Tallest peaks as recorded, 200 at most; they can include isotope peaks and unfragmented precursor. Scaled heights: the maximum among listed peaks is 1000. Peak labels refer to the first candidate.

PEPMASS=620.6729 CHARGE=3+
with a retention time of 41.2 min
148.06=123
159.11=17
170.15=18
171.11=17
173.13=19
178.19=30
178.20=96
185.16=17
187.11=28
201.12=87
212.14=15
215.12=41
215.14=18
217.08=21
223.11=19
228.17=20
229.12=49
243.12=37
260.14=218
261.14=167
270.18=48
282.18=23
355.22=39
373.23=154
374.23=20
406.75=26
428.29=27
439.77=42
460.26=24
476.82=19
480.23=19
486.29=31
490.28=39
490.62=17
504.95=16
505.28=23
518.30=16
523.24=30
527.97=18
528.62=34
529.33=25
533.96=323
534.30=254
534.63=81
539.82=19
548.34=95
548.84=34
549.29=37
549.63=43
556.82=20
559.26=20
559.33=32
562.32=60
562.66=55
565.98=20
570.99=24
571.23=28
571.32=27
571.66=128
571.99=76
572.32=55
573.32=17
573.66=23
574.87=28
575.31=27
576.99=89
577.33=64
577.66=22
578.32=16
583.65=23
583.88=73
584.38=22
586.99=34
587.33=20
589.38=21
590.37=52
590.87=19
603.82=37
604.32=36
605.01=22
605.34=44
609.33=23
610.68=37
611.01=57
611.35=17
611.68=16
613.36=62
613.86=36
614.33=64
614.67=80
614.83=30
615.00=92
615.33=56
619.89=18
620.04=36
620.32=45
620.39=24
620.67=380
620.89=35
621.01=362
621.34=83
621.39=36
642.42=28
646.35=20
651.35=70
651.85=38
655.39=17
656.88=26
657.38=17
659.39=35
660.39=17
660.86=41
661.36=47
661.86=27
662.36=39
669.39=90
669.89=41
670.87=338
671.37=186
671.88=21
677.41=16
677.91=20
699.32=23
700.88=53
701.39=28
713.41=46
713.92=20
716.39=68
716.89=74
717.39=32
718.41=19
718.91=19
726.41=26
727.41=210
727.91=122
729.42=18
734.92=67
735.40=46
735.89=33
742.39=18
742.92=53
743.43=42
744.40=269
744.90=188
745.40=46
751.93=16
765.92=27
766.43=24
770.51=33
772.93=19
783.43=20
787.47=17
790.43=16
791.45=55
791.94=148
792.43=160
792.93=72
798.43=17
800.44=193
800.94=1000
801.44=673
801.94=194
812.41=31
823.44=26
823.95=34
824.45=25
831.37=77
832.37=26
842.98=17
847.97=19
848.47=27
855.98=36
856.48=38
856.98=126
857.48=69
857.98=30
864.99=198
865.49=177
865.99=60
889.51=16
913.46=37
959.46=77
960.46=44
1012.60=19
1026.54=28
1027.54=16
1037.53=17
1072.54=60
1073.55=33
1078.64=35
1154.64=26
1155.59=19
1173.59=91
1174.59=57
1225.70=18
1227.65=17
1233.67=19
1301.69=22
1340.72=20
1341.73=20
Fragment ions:
800.94 → y14 2+
801.44 → y14 2+ 13C
620.67 → prec 3+
621.01 → prec 3+ 13C
744.40 → y13 2+
534.30 → y14 3+
260.14 → b2
864.99 → y15 2+
801.94 → y14 2+ 13C2
800.44 → b14 2+
744.90 → y13 2+ 13C
865.49 → y15 2+ 13C
792.43 → y14-NH3 2+
373.23 → b3
856.98 → b15 2+
148.06 → y1
615.00 → prec-H2O 3+ 13C
1173.59 → y10
669.39 → b12 2+
576.99 → y15 3+
201.12 → internal-IS
621.34 → prec 3+ 13C2
534.63 → y14 3+ 13C
614.67 → prec-H2O 3+
831.37 → y7
959.46 → y8
792.93 → y14-NH3 2+ 13C
651.35 → y11 2+
857.48 → b15 2+ 13C
577.33 → y15 3+ 13C
865.99 → y15 2+ 13C2
1072.54 → y9
1174.59 → y10 13C
615.33 → prec-H2O 3+ 13C2
742.92 → b13 2+
700.88 → y12 2+
229.12 → internal-DL
745.40 → y13 2+ 13C2
960.46 → y8 13C
743.43 → b13 2+ 13C
669.89 → b12 2+ 13C
355.22 → b3-H2O
651.85 → y11 2+ 13C
243.12 → b2-NH3
855.98 → y15-H2O 2+
1073.55 → y9 13C
559.33 → b5
523.24 → y4
857.98 → b15 2+ 13C2
701.39 → y12 2+ 13C
187.11 → internal-SV
428.29 → internal-KISV
848.47 → b15-NH3 2+
832.37 → y7 13C
460.26 → b4
1301.69 → y11
577.66 → y15 3+ 13C2
374.23 → b3 13C
228.17 → internal-VK
847.97 → b15-H2O 2+
173.13 → internal-IS-CO
480.23 → y8 2+
215.14 → internal-TL
159.11 → internal-SV-CO
Peptide: MKISVKTLKGNHFDLE - very high
Mods: none
Chemical formula: C83H138N22O24S
Calculated mass: 1858.9975 Da
Matched intensity: 56%
Backbone bonds with an ion: 13 of 15
From protein: Ubiquitin receptor RAD23 (LOC112287222, A0A2K1JY94)
Protein's organism: Physcomitrium patens
Order not shown by the fragments: G10-H12

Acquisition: Sample: Physcomitrium patens. Sample details: material: gametophore; extract: endogenous peptides. Enzyme field: none; sample not digested. The peptide ions were fragmented by HCD; the mass spectrometer was Q Exactive HF.